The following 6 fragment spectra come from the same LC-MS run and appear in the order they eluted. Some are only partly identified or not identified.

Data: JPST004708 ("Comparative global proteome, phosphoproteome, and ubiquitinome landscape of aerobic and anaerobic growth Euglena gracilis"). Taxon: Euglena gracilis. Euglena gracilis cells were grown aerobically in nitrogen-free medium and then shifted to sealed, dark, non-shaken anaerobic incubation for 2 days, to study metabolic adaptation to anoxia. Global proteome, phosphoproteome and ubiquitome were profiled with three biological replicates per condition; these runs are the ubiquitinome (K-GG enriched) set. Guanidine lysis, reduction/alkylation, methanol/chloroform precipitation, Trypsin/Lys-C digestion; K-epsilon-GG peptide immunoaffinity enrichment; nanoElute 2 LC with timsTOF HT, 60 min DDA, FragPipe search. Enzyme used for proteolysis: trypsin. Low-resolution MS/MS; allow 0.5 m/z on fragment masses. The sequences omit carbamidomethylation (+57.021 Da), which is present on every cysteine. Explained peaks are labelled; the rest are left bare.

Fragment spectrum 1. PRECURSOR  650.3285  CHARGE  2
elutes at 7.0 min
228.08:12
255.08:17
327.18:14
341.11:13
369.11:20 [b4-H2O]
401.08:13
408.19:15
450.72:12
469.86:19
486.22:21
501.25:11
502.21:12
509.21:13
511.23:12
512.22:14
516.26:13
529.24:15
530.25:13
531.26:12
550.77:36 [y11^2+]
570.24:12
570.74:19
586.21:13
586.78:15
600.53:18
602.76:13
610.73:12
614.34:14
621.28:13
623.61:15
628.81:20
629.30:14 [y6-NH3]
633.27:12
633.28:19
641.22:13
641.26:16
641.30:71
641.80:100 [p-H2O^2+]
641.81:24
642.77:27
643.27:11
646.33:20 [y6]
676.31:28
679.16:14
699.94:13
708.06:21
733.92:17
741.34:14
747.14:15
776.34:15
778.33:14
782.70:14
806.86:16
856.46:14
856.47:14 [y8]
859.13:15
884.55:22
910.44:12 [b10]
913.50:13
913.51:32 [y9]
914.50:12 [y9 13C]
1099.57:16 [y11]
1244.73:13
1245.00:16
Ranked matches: {"EAGEGPLGKAQDK": "favoured, 80%"}
Neutral mass: 1298.642 Da

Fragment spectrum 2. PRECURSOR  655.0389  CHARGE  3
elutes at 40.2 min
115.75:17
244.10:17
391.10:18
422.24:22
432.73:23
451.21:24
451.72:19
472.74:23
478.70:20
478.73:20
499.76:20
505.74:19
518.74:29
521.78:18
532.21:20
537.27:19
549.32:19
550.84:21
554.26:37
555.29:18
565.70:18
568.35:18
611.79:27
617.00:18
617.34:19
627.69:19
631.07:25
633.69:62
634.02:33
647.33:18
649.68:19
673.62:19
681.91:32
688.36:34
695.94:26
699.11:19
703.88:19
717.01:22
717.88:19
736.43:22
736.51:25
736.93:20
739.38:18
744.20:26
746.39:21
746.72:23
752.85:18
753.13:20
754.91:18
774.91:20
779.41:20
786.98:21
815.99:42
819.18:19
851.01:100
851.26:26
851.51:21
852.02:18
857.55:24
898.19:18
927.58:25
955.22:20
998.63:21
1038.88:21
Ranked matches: unknown
Neutral mass: 1962.095 Da

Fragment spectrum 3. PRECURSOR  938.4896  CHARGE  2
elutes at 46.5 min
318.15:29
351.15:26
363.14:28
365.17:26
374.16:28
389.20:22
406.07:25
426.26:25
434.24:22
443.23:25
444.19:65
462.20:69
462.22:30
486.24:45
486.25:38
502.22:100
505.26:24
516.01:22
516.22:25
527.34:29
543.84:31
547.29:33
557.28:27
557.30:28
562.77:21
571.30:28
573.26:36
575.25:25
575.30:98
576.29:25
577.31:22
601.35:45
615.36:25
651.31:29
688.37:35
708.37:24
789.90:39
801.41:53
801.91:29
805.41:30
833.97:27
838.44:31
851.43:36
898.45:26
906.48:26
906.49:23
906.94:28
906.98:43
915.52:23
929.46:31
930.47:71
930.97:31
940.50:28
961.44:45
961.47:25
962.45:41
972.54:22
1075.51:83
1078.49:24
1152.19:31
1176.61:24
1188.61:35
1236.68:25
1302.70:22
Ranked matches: none found
Neutral mass: 1874.965 Da

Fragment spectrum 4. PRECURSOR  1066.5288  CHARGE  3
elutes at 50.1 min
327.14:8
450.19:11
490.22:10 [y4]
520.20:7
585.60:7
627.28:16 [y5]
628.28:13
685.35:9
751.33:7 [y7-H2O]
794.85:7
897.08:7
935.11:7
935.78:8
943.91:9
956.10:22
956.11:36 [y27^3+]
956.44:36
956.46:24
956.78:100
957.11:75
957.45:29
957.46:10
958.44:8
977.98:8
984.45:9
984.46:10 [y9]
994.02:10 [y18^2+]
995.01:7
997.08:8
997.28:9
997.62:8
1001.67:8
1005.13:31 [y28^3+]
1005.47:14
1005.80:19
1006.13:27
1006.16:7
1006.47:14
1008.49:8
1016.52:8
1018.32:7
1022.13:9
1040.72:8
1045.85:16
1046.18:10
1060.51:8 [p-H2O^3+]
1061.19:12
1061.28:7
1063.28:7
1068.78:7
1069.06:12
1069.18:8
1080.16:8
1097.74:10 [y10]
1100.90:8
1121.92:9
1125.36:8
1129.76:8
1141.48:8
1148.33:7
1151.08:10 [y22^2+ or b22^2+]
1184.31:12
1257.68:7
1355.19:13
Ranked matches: {"LAFPSSM[Oxidation]M[Oxidation]AGGEGQLITLTYISQAAHPMSR": "uncertain, 40%"}
Neutral mass: 3196.565 Da

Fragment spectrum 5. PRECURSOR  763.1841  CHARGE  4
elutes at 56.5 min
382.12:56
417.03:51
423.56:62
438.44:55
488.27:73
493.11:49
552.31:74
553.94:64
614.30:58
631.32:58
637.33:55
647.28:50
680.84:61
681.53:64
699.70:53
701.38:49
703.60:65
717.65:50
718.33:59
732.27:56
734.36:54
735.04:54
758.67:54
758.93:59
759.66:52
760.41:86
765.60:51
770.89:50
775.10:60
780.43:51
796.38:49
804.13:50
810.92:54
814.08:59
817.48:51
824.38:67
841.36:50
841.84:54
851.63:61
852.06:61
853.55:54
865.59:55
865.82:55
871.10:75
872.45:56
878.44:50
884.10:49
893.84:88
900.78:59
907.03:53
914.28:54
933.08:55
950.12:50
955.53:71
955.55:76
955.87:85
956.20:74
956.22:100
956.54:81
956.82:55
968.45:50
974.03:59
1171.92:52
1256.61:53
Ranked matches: unknown
Neutral mass: 3048.707 Da

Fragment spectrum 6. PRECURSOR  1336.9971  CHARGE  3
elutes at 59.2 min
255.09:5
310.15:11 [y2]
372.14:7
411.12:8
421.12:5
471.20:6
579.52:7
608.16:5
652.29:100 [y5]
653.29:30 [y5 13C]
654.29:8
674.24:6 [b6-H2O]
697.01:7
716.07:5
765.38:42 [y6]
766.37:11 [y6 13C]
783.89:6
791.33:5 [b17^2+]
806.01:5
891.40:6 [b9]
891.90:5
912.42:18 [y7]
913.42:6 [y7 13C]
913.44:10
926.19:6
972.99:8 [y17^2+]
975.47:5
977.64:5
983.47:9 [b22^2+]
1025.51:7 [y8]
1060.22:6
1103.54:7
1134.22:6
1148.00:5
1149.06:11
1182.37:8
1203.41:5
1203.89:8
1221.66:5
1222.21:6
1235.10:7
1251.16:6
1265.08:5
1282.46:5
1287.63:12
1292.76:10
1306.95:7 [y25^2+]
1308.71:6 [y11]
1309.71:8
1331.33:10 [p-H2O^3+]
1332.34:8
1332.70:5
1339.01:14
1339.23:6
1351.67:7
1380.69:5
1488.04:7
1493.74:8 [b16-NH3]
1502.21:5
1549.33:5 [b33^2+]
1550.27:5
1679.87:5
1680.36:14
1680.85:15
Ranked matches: {"EM[Oxidation]QSEAGAAGALHGALAAGAIATTFTASQGLLLM[Oxidation]IPNMYK": "probable, 90%"}
Explained intensity: 48%
Bond coverage: 11 of 39
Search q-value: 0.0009
Neutral mass: 4007.969 Da